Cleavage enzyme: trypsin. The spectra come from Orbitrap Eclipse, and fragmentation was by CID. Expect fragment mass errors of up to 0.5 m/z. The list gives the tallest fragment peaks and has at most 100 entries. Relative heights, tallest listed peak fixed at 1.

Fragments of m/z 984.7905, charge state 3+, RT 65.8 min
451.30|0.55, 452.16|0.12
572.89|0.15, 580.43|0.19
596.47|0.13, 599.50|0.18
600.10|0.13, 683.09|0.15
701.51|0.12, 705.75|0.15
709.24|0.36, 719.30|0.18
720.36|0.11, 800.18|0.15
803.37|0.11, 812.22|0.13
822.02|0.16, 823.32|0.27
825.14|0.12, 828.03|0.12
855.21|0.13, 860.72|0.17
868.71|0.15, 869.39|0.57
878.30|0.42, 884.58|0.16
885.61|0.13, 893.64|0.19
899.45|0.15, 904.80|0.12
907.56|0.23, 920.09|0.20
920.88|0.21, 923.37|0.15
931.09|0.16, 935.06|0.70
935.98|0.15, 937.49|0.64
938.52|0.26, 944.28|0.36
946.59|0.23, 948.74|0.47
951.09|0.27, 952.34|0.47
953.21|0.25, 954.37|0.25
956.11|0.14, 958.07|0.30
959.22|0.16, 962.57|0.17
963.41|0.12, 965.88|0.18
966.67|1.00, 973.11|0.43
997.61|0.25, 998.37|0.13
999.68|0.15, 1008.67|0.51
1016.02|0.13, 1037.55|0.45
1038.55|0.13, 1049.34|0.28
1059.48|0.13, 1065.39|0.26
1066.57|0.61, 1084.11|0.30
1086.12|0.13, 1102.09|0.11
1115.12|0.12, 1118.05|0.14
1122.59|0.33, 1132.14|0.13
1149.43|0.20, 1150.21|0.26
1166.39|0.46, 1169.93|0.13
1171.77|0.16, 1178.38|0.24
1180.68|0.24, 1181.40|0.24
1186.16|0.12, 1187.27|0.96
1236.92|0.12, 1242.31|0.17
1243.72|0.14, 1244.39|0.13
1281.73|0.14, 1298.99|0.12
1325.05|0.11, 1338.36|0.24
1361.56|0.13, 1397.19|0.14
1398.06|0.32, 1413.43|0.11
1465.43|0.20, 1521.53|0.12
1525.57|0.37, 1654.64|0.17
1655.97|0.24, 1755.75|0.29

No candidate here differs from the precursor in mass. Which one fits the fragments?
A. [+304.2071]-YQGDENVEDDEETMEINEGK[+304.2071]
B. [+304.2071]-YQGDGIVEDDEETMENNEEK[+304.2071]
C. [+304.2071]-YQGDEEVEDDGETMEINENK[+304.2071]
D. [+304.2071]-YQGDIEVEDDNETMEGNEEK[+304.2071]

Answer: B
b and y ion matches: 4 for A, 19 for B, 4 for C and 7 for D.

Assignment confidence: secure
What each peak is: 451.30 [y1]; 452.16 [y1+i]; 580.43 [y2]; 596.47 [b2]; 599.50 [y7²⁺]; 709.24 [y3]; 823.32 [y4]; 869.39 [b13-H2O²⁺]; 878.30 [b13²⁺]; 935.06 [b14-H2O²⁺]; 937.49 [y5]; 944.28 [b14²⁺]; 958.07 [y13²⁺]; 1008.67 [b15²⁺]; 1037.55 [b7]; 1038.55 [b7+i]; 1065.39 [b16²⁺]; 1066.57 [y6]; 1122.59 [b17²⁺]; 1166.39 [b8]; 1187.27 [b18²⁺]; 1281.73 [b9]; 1525.57 [b11]; 1654.64 [b12]; 1755.75 [b13]